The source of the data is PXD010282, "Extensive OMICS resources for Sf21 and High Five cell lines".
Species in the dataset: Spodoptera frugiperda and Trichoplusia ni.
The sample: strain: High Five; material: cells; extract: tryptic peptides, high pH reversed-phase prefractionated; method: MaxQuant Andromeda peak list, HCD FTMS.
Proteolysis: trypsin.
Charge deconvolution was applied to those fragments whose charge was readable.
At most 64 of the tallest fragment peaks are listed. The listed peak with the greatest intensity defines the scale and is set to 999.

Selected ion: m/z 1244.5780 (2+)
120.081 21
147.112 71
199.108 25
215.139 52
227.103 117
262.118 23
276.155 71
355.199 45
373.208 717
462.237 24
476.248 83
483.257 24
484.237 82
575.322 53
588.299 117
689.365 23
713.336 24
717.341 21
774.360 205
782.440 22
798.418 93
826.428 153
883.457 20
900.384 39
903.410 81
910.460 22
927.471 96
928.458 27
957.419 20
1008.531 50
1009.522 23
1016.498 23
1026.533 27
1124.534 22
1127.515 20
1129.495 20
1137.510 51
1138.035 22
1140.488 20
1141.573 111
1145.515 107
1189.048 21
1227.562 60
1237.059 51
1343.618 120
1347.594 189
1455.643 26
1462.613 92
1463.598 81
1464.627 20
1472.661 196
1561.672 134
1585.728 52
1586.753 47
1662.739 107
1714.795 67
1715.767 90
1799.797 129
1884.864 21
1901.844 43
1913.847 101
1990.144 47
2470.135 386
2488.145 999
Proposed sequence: ITFNVNHTVDSDELEGESQPEK
Confidence: confident
Other candidates: nothing close
Modifications: none | Molecular formula: C105H162N28O42 | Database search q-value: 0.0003 | From protein: Complement component 1 Q subcomponent-binding protein, mitochondrial isoform X1 (LOC113501991, A0A7E5WEL8) | Species: Trichoplusia ni | Residues whose order the peaks leave open: I1-T2, F3-N4, S11-D12, S18-Q19
Interpreted peaks:
120.081 21 imm F
147.112 71 y1
199.108 25 internal-PE-CO
215.139 52 b2
227.103 117 internal-PE
262.118 23 internal-FN
276.155 71 y2
355.199 45 y3-H2O
373.208 717 y3
462.237 24 internal-TFNV
476.248 83 b4
483.257 24 y4-H2O
484.237 82 y4-NH3
575.322 53 b5
588.299 117 y5
689.365 23 b6
713.336 24 unknown
717.341 21 y6
774.360 205 y7
782.440 22 unknown
798.418 93 unknown
826.428 153 b7
883.457 20 unknown
900.384 39 y16²⁺
903.410 81 y8
910.460 22 unknown
927.471 96 b8
928.458 27 unknown
957.419 20 y17²⁺
1008.531 50 b9-H2O
1009.522 23 b9-NH3
1016.498 23 y9
1026.533 27 b9
1124.534 22 b10-NH3
1127.515 20 y10-H2O
1129.495 20 unknown
1137.510 51 y20²⁺
1138.035 22 unknown
1140.488 20 unknown
1141.573 111 b10
1145.515 107 y10
1189.048 21 unknown
1227.562 60 unknown
1237.059 51 unknown
1343.618 120 b12
1347.594 189 y12
1455.643 26 b13-NH3
1462.613 92 y13
1463.598 81 unknown
1464.627 20 unknown
1472.661 196 b13
1561.672 134 y14
1585.728 52 b14
1586.753 47 unknown
1662.739 107 y15
1714.795 67 b15
1715.767 90 unknown
1799.797 129 y16
1884.864 21 unknown
1901.844 43 unknown
1913.847 101 y17
1990.144 47 unknown
2470.135 386 unknown
2488.145 999 precursor